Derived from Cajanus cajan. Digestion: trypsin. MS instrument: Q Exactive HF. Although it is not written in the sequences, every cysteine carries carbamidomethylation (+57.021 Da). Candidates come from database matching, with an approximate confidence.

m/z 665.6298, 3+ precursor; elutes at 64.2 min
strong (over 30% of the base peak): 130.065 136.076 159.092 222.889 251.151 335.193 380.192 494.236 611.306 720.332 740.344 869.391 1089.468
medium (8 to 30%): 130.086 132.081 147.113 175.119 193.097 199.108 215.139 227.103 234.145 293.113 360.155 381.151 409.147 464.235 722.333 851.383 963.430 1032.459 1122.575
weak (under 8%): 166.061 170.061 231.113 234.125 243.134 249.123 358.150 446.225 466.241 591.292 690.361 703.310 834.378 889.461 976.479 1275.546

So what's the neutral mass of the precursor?
1993.868 Da. Working: subtract the proton mass 1.00728 from the m/z, then multiply by 3.

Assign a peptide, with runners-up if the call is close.
IHENPEWGYEEFETSK (prob. 99%)

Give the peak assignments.
y(1)-NH3 (130.086), immonium Y (136.076), y(1) (147.113), y(3)-H2O++ (159.092), PE-CO internal (199.108), PE internal (227.103), y(2) (234.145), b(2) (251.151), YE internal (293.113), y(3) (335.193), b(3) (380.192), HEN internal (381.151), y(4)-H2O (446.225), y(4) (464.235), a(4) (466.241), b(4) (494.236), b(5) (591.292), y(5) (611.306), b(6)-NH3 (703.310), b(6) (720.332), y(6)-H2O (722.333), y(6) (740.344), y(7)-H2O (851.383), y(7) (869.391), b(8) (963.430), y(8) (1032.459), y(9) (1089.468), y(10) (1275.546)

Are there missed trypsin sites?
Missed cleavages: none.

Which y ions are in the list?
y1, y2, y3, y4, y5, y6, y7, y8, y9 and y10.

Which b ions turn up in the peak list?
b2, b3, b4, b5, b6 and b8.

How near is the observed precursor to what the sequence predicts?
Calculated m/z: 665.6304; error: -0.9 ppm.